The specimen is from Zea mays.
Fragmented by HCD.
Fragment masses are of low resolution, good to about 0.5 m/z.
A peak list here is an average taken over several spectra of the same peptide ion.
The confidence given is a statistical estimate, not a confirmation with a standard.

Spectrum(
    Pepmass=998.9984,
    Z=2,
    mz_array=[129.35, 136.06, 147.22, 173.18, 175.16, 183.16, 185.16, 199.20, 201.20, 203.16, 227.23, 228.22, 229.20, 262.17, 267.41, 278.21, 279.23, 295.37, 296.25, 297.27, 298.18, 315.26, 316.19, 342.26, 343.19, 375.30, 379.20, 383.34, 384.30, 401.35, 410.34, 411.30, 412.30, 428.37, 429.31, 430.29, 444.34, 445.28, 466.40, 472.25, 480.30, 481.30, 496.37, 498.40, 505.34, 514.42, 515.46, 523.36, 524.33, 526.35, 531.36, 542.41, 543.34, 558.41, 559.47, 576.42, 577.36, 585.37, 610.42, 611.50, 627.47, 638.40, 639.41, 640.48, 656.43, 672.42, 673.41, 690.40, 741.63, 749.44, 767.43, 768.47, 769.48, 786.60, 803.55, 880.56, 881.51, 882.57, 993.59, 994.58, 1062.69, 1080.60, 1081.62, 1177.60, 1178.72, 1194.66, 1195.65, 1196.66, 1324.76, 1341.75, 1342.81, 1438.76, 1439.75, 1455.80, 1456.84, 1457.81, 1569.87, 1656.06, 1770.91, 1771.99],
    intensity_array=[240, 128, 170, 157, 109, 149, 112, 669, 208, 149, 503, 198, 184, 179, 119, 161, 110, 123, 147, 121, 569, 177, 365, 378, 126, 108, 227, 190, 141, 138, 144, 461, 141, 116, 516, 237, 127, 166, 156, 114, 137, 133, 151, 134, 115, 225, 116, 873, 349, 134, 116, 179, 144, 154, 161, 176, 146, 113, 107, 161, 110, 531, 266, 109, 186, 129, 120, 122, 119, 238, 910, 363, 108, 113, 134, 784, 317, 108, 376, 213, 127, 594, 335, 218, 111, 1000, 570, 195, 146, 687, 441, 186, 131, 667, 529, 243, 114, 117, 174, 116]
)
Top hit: ILDSLNFNSLIEDGSTMK, 99%
Modified residues: none
Elemental formula: C86H141N21O31S
Cleavages seen: 16 of 17
Stretches of unproven order: none
Fragment assignments: y1+ (147.22), a2+ (199.20), b2+ (227.23), y2+ (278.21), b3+ (342.26), y3+ (379.20), a4+ (401.35), b4-H2O+ (411.30), b4-H2O+ isotope (412.30), b4+ (429.31), y4+ (466.40), y5-H2O+ (505.34), a5+ (514.42), y5+ (523.36), y5+ isotope (524.33), b5+ (542.41), y6+ (638.40), b6+ (656.43), y7-H2O+ (749.44), y7+ (767.43), y7+ isotope (768.47), b7+ (803.55), y8+ (880.56), y8+ isotope (881.51), y9+ (993.59), y9+ isotope (994.58), y10+ (1080.60), y10+ isotope (1081.62), y11-NH3+ (1177.60), y11-NH3+ isotope (1178.72), y11+ (1194.66), y11+ isotope (1195.65), y12+ (1341.75), y12+ isotope (1342.81), y13-NH3+ (1438.76), y13-NH3+ isotope (1439.75), y13+ (1455.80), y13+ isotope (1456.84), y16+ (1770.91), y16+ isotope (1771.99)